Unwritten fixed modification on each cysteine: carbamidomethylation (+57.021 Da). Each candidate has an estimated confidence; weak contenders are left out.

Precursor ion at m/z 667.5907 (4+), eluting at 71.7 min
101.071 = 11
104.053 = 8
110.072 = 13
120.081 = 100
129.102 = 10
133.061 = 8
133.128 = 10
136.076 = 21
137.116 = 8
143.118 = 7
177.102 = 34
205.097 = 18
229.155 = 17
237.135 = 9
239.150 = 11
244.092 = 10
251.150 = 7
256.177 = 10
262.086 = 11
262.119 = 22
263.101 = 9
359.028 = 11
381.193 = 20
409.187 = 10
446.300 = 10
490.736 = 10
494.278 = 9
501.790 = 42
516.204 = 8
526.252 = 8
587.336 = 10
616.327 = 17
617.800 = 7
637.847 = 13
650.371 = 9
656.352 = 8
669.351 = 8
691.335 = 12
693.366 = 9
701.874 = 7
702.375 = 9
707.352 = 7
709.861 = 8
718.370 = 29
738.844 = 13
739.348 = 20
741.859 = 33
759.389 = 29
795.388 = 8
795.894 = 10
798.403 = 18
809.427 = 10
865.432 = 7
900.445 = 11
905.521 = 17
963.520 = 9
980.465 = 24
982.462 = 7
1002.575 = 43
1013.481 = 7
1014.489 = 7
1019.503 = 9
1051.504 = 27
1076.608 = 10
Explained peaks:
ion	m/z
y8	905.521
y9 +P	1002.575
y9++	501.790
y12++ +SNA	637.847
y13++ +Q	701.874
y14++ +D	759.389
b2 +VR	256.177
b5 +PFS	587.336
b6 +M	718.370
b7 +F	865.432
b8 +D	980.465
b8++	490.736
b9 +A	1051.504
b9++	526.252
y1-H2O	129.102
y13-NH3++	693.366
b2-NH3	239.150
b2-NH3++	120.081
internal FG-CO	177.102
internal FG	205.097
internal DQ	244.092
internal FD	263.101
imm Q	101.071
imm M	104.053
y13++ isotope	702.375
Peptide call: VRPFSMFDAVDQSNAPPSFGTLRK (0.90)
Modifications: none
Formula: C119H183N33O35S
Explained intensity: 53%
Cleavages seen: 11 of 23
Protein: Apoptosis-stimulating of p53 protein 2 (TP53BP2, Q13625)
Location: 454-477
Neutral mass: 2666.334 Da

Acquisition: The material is from Homo sapiens. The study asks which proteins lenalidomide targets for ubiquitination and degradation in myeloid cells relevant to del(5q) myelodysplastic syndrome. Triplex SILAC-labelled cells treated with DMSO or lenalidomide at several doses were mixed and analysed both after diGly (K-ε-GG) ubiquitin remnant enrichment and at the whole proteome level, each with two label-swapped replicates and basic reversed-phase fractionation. Proteins were subjected to digestion with trypsin. Method used for fragmentation: HCD.